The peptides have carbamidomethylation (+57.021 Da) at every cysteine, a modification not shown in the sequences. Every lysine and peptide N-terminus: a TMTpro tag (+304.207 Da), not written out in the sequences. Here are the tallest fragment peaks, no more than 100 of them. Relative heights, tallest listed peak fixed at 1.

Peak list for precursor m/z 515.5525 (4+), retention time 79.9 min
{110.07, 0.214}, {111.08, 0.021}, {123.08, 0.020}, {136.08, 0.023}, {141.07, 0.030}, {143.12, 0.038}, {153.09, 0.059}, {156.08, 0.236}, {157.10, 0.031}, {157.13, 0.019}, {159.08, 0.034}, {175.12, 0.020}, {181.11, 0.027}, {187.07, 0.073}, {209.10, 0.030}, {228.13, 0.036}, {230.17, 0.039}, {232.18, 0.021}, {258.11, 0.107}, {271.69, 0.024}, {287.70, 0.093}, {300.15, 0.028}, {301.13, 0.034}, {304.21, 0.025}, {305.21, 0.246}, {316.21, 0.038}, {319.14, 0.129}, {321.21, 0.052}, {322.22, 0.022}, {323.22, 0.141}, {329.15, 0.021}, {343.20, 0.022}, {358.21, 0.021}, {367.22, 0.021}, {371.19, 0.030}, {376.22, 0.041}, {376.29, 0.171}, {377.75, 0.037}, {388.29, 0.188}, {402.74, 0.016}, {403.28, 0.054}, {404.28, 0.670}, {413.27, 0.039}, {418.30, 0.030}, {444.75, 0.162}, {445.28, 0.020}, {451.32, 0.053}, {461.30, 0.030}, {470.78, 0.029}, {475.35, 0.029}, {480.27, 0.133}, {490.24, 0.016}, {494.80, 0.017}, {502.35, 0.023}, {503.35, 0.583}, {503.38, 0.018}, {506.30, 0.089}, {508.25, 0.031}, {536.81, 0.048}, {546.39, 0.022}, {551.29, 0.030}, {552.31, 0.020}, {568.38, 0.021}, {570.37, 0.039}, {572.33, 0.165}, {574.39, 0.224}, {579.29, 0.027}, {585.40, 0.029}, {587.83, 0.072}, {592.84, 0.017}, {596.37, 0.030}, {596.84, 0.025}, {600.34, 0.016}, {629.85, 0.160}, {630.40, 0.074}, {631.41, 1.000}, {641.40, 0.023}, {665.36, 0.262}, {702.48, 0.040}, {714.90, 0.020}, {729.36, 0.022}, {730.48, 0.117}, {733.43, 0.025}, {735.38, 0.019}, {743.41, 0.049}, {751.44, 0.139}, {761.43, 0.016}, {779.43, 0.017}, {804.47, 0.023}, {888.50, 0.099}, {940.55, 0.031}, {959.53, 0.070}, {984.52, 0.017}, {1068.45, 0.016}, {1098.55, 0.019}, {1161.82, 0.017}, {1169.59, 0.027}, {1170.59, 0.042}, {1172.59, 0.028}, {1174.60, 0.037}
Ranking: {"VVAGVAN[Deamidated]ALAHKYH": 0.99}
Modified residues: deamidation on N7; Chemical formula: C82[13C]14H153N21[15N]4O24; Calculated monoisotopic mass: 2058.1871 Da; Precursor mass error: -3.0 ppm; Cleavages seen: 13 of 13; Residues the ladder does not order: none
Ion assignments:
156.08 y1
319.14 y2
751.44 y3
376.22 y3++
888.50 y4
444.75 y4++
959.53 y5
480.27 y5++
536.81 y6++
358.21 y6+++
572.33 y7++
629.85 y8++
665.36 y9++
714.90 y10++
743.41 y11++
404.28 b1
503.35 b2
574.39 b3
631.41 b4
730.48 b5
301.13 y2-H2O
733.43 y3-H2O
376.29 a1
475.35 a2
546.39 a3
702.48 a5
157.10 internal-GV
159.08 internal-AN[Deamidated]-CO
181.11 internal-AH-CO
187.07 internal-AN[Deamidated]
209.10 internal-AH
228.13 internal-VAG
258.11 internal-AN[Deamidated]A
300.15 internal-N[Deamidated]AL
371.19 internal-AN[Deamidated]AL
568.38 internal-KY-CO
570.37 internal-HK
596.37 internal-KY
641.40 internal-AHK
804.47 internal-AHKY
110.07 Imm-H
136.08 Imm-Y
305.21 tag ion

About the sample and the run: The sample was taken from Homo sapiens. Digestion of the proteins employed trypsin. Acquisition: HCD on Orbitrap Exploris 480.